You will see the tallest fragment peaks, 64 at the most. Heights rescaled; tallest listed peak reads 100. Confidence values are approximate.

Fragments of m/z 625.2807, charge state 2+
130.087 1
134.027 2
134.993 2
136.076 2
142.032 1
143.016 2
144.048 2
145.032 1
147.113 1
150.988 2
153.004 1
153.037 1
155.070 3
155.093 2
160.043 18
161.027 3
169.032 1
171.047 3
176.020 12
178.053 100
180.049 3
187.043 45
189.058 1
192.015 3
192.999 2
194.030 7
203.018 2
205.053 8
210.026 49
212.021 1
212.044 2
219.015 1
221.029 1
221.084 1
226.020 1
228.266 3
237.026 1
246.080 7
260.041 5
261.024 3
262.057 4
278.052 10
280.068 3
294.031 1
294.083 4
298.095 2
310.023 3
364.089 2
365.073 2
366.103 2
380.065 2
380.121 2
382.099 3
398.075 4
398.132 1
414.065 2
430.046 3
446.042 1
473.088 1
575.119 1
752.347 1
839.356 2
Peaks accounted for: 136.08: immonium Y; 298.10: b2; 147.11: y1; 130.09: y1-NH3; 752.35: y6
Top hit: HC(cam)ISPEDYTK
ID confidence: 0.90
Error: +1.9 ppm | Intensity explained: 2% | Bonds covered: 3 of 9 | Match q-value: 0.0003 | Measured neutral mass: 1248.547 Da

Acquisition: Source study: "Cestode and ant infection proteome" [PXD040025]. Biological source: Temnothorax nylanderi. For digestion, trypsin was used. Fragmentation was carried out by HCD, with Q Exactive HF as the instrument.